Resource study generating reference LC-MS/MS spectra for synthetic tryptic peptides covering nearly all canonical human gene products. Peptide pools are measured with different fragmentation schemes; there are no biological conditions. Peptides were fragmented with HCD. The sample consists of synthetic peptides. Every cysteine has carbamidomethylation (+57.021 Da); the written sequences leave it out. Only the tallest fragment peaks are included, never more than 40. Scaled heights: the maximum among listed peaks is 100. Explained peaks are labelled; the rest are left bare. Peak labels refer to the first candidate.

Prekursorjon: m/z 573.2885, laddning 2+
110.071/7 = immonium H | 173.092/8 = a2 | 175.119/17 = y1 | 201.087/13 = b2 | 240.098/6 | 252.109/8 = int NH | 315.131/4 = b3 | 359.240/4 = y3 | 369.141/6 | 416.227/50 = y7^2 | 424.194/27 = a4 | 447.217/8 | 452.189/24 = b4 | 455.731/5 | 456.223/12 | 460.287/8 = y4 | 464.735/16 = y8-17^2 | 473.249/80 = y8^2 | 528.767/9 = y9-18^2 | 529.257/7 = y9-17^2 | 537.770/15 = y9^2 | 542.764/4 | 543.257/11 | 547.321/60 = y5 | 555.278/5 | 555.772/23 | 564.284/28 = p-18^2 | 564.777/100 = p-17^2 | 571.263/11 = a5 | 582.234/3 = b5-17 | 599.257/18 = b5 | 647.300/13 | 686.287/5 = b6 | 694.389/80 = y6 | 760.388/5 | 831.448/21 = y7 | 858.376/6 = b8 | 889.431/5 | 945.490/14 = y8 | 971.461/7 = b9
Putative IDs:
1. AENHFSTAIR (near certain)
Modifications: none
Molecular formula: C49H76N16O16
Cleavages seen: 9 of 9
Order not shown by the fragments: none